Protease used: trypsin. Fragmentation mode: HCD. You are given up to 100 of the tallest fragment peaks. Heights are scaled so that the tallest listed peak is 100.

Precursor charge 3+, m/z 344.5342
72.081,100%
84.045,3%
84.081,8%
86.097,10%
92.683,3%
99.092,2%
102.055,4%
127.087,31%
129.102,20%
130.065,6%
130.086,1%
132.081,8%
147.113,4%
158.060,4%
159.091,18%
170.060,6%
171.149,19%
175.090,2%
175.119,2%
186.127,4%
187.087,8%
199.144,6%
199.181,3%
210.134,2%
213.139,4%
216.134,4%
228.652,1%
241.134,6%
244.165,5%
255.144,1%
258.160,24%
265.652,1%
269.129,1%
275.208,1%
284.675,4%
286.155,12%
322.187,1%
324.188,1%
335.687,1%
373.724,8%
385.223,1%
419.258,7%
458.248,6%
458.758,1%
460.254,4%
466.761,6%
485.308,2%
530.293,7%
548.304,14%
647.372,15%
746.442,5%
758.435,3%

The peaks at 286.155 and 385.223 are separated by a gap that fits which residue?
Spacing 99.068 -> valine (V), residue mass 99.068.

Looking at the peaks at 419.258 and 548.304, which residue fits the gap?
The interval measures 129.046 and matches glutamate (E), residue mass 129.043.

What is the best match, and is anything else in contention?
VWVVEGSKK
Match confidence: 99%

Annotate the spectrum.
* 72.081 = V immonium
* 84.045 = E-H2O immonium
* 84.081 = K-NH3 immonium
* 102.055 = E immonium
* 129.102 = y1-H2O
* 130.086 = y1-NH3
* 147.113 = y1
* 159.091 = W immonium
* 171.149 = VV-CO internal
* 199.144 = VV internal
* 210.134 = y4^2
* 216.134 = SK internal
* 258.160 = a2
* 265.652 = y5-H2O^2
* 275.208 = y2
* 286.155 = b2
* 324.188 = y6^2
* 373.724 = y7^2
* 385.223 = b3
* 419.258 = y4
* 458.248 = y8-NH3^2
* 466.761 = y8^2
* 530.293 = y5-H2O
* 548.304 = y5
* 647.372 = y6
* 746.442 = y7

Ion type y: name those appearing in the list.
y1, y2, y4, y5, y6, y7 and y8.